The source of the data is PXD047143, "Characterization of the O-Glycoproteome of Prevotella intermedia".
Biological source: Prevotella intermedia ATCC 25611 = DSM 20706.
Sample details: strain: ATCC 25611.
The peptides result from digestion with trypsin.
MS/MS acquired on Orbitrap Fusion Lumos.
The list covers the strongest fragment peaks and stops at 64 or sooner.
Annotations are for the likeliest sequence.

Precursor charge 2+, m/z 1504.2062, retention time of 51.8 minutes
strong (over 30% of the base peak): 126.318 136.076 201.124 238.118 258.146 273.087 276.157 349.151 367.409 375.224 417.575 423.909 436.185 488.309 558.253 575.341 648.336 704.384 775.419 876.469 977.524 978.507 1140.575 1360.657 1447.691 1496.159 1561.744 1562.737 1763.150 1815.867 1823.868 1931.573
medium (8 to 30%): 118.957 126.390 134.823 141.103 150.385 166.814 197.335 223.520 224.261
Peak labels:
m/z 276.157: y2 +EK
m/z 375.224: y3 +V
m/z 488.309: y4 +I
m/z 575.341: y5 +S
m/z 704.384: y6 +E
m/z 775.419: y7 +A
m/z 876.469: y8 +T
m/z 977.524: y9 +T
m/z 1140.575: y10 +Y
m/z 1360.657: y12 +GY
m/z 1447.691: y13 +S
m/z 1561.744: y14 +N
m/z 201.124: b2 +LS
m/z 648.336: b6
m/z 258.146: y2-H2O
m/z 349.151: internal YGQ
m/z 436.185: internal SYGQ
m/z 136.076: imm Y
m/z 1562.737: y14 13C
Proposed sequence: LSYGQVGGYM[+15.9949]IGGFNSGYYTTAESIVEK
Assignment confidence: almost certain, 99%
Modifications: oxidation on M10 | Theoretical neutral mass: 3006.3957 Da | Backbone bonds with an ion: 14 of 27 | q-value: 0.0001 | Residues whose order the peaks leave open: L1-S2, Y3-V6, G7-F14, G17-Y18, E27-K28